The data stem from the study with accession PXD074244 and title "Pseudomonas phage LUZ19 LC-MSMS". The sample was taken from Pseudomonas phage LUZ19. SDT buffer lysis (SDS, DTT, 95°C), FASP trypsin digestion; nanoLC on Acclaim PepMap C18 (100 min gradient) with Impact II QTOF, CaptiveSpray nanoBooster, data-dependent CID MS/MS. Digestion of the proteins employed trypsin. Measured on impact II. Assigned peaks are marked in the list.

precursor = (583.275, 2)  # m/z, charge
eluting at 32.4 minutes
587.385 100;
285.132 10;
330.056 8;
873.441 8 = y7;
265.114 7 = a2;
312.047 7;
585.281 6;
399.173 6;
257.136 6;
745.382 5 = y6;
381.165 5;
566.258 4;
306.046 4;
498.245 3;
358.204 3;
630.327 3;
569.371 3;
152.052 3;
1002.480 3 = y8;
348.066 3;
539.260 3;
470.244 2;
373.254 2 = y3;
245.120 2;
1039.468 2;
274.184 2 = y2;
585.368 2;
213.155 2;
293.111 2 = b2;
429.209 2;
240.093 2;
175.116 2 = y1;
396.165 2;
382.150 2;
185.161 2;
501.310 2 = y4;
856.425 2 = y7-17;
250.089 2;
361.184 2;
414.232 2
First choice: YEQDEQVVR, probability 0.90
Modified residues: none | Formula: C49H76N14O19 | Theoretical neutral mass: 1164.5411 Da | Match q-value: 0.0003 | From protein: Internal virion protein (gp37, A9J7C5) | Protein positions: 155-163 | Observed mass: 1164.535 Da